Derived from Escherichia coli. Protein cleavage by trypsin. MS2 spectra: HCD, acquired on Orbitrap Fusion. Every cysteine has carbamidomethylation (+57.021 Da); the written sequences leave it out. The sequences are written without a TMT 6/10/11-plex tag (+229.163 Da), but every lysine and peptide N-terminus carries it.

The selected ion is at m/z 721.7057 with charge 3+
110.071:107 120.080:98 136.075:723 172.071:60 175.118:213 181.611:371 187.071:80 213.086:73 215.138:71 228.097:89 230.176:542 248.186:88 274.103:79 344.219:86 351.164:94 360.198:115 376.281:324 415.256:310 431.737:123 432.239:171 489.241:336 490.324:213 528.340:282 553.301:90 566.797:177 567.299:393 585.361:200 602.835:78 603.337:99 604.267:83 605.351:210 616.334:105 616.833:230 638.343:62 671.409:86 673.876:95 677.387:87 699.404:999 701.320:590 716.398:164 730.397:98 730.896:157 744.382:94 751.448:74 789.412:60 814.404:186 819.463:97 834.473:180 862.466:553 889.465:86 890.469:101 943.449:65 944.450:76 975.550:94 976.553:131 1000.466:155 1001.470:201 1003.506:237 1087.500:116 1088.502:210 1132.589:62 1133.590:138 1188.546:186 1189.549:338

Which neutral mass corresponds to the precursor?
The value is 2162.095 Da, the product of (m/z − 1.00728) and 3.

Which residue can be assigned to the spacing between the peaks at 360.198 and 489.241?
Observed 129.043, residue mass 129.043, matched to glutamate (E).

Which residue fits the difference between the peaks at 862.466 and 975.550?
The two peaks differ by 113.084; this matches leucine or isoleucine (L/I), residue mass 113.084.

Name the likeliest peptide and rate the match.
NAIGNYITSGELPDENAR
Confidence in the match: almost certain

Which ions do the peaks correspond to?
175.12 [y1] | 360.20 [y3] | 489.24 [y4] | 604.27 [y5] | 701.32 [y6] | 351.16 [y6^2+] | 814.40 [y7] | 943.45 [y8] | 1000.47 [y9] | 1087.50 [y10] | 1188.55 [y11] | 528.34 [b3] | 585.36 [b4] | 699.40 [b5] | 862.47 [b6] | 975.55 [b7] | 172.07 [int GN] | 187.07 [int GE] | 213.09 [int PD] | 215.14 [int IT] | 274.10 [int SGE] | 136.08 [Imm-Y] | 944.45 [y8 isotope]

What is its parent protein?
AMP nucleosidase (amn, P0AE13), residues 30 to 47.